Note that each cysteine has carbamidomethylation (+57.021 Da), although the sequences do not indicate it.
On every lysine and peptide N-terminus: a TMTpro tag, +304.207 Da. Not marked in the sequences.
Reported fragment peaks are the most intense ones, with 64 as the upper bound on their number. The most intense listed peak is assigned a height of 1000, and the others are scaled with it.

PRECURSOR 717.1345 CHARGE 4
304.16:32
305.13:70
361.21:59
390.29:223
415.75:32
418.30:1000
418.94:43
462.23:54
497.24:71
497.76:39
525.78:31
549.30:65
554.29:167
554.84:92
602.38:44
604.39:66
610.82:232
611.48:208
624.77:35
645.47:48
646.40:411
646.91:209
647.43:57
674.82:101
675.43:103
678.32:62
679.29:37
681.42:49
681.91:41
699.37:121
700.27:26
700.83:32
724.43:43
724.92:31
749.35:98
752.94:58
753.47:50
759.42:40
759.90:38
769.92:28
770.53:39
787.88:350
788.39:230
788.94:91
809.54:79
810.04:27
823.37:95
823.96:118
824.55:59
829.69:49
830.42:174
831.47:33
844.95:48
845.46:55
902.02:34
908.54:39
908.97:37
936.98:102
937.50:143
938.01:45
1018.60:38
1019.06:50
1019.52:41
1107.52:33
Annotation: 304.16 = y2 +ER | 361.21 = y3 +G | 462.23 = y4 +T | 549.30 = y5 +S | 678.32 = y6 +E | 749.35 = y7 +A | 681.42 = y13++ | 759.42 = y15++ +VG | 787.88 = y16++ +G | 823.37 = y17++ +A | 908.54 = y19++ +GL | 936.98 = y20++ +G | 1018.60 = y21++ +Y | 418.30 = b1 +L | 602.38 = b3 +PS | 830.42 = b5 +DL | 1107.52 = b8 +YGG | 554.29 = b8++ | 610.82 = b9++ +L | 646.40 = b10++ +A | 752.94 = b13++ +GVG | 699.37 = b4-H2O | 390.29 = a1 | 700.27 = b4-H2O iso1 | 831.47 = b5 iso1
Candidate: LPSDLYGGLAGVGLALDSLAESTGER 0.99
Mods: only the fixed ones | Molecular formula: C119[13C]7H206N30[15N]2O43 | Calculated monoisotopic mass: 2864.5092 Da | Mass error: -0.1 ppm | Backbone bonds with an ion: 16 of 25 | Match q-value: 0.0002 | Source protein: non-specific serine/threonine protein kinase (KY5_2389c, A0A291Q7F2) | Neutral mass: 2864.509 Da

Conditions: The sample was prepared from Streptomyces formicae. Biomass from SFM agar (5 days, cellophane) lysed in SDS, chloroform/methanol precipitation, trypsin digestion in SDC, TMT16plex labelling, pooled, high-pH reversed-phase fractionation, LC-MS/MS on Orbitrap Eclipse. The sample: material: whole-cell biomass; medium: SFM agar; time: 5 days growth. Digest: trypsin. Acquired on Orbitrap Eclipse with CID. The fragment scans are low resolution (about ±0.5 m/z).